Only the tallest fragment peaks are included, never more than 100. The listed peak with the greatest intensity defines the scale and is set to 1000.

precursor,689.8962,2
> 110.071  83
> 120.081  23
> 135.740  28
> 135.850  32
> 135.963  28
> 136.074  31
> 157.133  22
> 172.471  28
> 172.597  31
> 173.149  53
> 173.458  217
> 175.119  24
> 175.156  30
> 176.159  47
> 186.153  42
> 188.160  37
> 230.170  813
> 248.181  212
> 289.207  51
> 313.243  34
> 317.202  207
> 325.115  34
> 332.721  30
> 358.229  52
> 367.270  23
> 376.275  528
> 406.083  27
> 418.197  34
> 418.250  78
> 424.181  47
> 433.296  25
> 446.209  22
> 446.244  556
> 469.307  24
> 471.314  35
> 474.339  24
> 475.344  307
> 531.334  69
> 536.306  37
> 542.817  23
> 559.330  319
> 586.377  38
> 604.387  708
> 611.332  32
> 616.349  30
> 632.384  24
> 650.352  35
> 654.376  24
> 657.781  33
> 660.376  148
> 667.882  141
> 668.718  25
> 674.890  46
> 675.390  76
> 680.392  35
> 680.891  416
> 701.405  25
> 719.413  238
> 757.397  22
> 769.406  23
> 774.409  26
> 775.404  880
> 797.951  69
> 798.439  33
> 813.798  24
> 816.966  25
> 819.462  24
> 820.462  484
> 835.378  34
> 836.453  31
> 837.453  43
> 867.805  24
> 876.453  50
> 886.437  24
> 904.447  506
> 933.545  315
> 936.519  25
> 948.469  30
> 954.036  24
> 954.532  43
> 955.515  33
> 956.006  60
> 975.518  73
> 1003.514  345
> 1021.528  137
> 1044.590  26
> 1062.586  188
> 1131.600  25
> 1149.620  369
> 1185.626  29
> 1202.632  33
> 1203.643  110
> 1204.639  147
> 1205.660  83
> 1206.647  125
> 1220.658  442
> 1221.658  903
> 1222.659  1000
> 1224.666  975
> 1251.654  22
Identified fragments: b5 (775.404), whole tag (230.170), y3 (604.387), b2 (446.244), y1 (376.275), b6 (904.447), y5 (820.462), prec-H2O++ (680.891), b7 (1003.514), b3 (559.330), y6 (933.545), y2 (475.344), y4 (719.413), b1 (317.202), y7 (1062.586), b4 (660.376), a2 (418.250), a7 (975.518), a3 (531.334), a1 (289.207), a6 (876.453), y3-H2O (586.377), y4-H2O (701.405), a4 (632.384), b6-H2O (886.437), b5-H2O (757.397)
Interpretation: [TMT6plex]-SEITDEVK[TMT6plex]
Probability correct: 0.99
Chemical formula: C54[13C]8H105N11[15N]2O21; Theoretical neutral mass: 1377.7757 Da; Share of listed intensity explained: 52%; Bonds covered: 7 of 7; Neutral mass: 1377.778 Da; Residues the ladder does not order: none

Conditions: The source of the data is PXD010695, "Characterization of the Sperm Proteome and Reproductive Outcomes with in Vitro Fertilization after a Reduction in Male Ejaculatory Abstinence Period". The origin of the sample is Homo sapiens. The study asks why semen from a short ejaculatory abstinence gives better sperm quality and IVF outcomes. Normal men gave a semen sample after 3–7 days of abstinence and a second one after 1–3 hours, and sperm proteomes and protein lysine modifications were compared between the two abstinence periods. Sample details: material: sperm from semen; clinical group: normal. The proteins were cleaved with trypsin. These are HCD spectra acquired on Orbitrap Fusion.